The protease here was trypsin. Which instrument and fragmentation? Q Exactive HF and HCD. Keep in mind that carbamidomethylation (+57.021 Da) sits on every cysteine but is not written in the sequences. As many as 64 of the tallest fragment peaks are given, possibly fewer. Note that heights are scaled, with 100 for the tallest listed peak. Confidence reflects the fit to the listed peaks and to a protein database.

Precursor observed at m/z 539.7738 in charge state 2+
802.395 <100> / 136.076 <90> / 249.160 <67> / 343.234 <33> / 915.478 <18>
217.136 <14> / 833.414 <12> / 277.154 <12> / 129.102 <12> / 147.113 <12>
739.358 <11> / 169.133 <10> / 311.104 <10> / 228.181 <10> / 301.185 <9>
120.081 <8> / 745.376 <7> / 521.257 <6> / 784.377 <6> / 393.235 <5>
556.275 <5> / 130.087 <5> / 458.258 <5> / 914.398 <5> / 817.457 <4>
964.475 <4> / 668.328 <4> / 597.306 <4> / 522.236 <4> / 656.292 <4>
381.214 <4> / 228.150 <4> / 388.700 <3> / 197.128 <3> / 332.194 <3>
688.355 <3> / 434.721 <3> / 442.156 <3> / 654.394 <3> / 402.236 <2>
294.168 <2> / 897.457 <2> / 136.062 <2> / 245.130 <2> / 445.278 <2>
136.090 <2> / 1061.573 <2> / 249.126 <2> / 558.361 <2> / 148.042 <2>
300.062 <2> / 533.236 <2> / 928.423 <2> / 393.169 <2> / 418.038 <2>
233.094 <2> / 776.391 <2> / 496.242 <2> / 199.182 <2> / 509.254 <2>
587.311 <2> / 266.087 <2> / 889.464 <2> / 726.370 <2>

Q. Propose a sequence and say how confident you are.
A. YLGGTEDPVK
Confidence: high

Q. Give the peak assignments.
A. 129.102 (y1-H2O), 130.087 (y1-NH3), 136.076 (immonium Y), 147.113 (y1), 169.133 (internal PV-CO), 197.128 (internal PV), 249.160 (a2), 277.154 (b2), 343.234 (y3), 458.258 (y4), 587.311 (y5), 688.355 (y6), 745.376 (y7), 784.377 (y8-H2O), 802.395 (y8), 897.457 (y9-H2O), 915.478 (y9)

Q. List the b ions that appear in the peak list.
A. b2.

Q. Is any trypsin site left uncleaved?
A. The peptide contains none.

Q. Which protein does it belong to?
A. Carboxylic ester hydrolase (LOC100050992, A0A3Q2HQV6), residues 446 to 455.